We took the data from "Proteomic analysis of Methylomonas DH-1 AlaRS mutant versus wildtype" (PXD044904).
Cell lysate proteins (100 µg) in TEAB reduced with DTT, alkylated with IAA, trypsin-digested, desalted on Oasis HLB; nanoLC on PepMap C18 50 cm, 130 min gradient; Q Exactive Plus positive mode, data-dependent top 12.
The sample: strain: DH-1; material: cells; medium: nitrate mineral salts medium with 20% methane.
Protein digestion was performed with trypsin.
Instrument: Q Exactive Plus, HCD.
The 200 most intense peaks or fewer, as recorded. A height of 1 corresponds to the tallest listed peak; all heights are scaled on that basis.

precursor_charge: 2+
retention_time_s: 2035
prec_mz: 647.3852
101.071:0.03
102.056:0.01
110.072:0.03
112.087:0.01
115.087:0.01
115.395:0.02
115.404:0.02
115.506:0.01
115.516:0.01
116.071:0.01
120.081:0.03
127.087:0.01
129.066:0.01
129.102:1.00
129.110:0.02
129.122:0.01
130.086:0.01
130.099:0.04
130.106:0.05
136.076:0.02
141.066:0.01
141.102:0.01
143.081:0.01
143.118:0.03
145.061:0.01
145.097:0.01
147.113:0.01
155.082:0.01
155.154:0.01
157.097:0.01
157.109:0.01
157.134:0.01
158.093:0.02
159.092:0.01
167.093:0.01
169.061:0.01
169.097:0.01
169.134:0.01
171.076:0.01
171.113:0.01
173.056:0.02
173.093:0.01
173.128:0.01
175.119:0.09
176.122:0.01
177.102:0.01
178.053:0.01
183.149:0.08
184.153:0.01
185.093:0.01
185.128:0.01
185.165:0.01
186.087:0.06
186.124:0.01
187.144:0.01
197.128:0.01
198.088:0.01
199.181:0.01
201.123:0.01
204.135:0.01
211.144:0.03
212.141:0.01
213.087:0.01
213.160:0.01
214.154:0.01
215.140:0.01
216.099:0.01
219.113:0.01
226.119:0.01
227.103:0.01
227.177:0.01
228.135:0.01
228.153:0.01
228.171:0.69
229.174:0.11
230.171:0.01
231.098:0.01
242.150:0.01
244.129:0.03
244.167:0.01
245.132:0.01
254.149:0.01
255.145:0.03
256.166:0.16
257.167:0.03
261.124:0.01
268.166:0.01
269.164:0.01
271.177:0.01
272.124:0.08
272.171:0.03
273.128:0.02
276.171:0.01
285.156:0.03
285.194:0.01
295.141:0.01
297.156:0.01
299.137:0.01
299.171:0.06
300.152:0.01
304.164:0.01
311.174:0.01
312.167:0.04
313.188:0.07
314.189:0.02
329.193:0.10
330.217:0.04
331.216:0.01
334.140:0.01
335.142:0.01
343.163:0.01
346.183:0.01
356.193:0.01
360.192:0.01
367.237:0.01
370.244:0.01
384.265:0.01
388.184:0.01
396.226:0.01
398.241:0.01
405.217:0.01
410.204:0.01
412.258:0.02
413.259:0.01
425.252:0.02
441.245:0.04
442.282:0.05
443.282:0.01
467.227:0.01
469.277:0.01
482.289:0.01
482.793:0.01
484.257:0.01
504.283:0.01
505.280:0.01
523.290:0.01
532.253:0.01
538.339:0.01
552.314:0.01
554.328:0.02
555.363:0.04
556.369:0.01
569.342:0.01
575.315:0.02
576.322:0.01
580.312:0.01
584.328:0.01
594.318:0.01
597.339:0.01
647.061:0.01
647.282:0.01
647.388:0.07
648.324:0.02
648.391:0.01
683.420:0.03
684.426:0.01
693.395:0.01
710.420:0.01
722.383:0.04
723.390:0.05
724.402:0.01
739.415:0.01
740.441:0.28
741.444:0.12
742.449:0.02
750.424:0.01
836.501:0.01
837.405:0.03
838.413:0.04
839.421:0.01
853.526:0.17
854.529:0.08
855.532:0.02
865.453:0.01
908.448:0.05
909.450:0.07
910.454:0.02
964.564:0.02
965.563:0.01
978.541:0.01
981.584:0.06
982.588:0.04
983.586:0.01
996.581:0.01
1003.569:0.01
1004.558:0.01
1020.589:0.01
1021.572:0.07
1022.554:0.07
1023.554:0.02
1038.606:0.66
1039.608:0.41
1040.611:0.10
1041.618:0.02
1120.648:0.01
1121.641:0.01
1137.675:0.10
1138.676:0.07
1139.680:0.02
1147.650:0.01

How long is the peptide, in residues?
The peptide is 12 residues long.

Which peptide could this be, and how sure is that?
{"(+57.02)-VVGQLGQILGPR": "fairly high, 85%", "something unlisted": "very low, 15%"}

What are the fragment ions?
  101.071 immonium Q
  112.087 immonium R-NH3
  127.087 int. GP-CO
  129.102 a1+
  143.118 int. LG-CO
  155.082 int. GP
  157.097 b1+
  157.109 y1-H2O+
  158.093 y1-NH3+
  171.113 int. LG
  175.119 y1+
  176.122 y1+ isotope
  186.087 int. GQ
  199.181 int. IL-CO
  214.154 int. QL-CO
  227.177 int. IL
  228.171 a2+
  229.174 a2+ isotope
  242.150 int. QL
  255.145 y2-NH3+
  256.166 b2+
  257.167 b2+ isotope
  268.166 int. LGP
  272.171 y2+
  285.156 int. VGQ
  285.194 a3+
  299.171 int. GQL
  312.167 y3-NH3+
  313.188 b3+
  314.189 b3+ isotope
  329.193 y3+
  356.193 int. GQLG
  398.241 int. VGQL
  412.258 int. LGQI
  413.259 int. LGQI isotope
  425.252 y4-NH3+
  441.245 b4+
  442.282 y4+
  443.282 y4+ isotope
  538.339 y5-NH3+
  554.328 b5+
  555.363 y5+
  556.369 y5+ isotope
  569.342 y11++
  647.388 precursor++
  683.420 y6+
  684.426 y6+ isotope
  722.383 b7-NH3+
  739.415 b7+
  740.441 y7+
  741.444 y7+ isotope
  742.449 y7+ 2nd isotope
  836.501 y8-NH3+
  853.526 y8+
  854.529 y8+ isotope
  855.532 y8+ 2nd isotope
  964.564 y9-NH3+
  965.563 y9-NH3+ isotope
  981.584 y9+
  982.588 y9+ isotope
  983.586 y9+ 2nd isotope
  1021.572 y10-NH3+
  1038.606 y10+
  1039.608 y10+ isotope
  1040.611 y10+ 2nd isotope
  1041.618 y10+ 3rd isotope
  1120.648 y11-NH3+
  1137.675 y11+
  1138.676 y11+ isotope
  1139.680 y11+ 2nd isotope

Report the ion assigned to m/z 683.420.
The ion observed at m/z 683.420 is y6+. It represents the last 6 residues (QILGPR), charge 1+.

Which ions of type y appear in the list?
y1, y2, y3, y4, y5, y6, y7, y8, y9, y10 and y11.

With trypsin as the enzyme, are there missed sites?
None.

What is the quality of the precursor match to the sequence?
The m/z should be 647.3855 in theory, so the error is -0.5 ppm.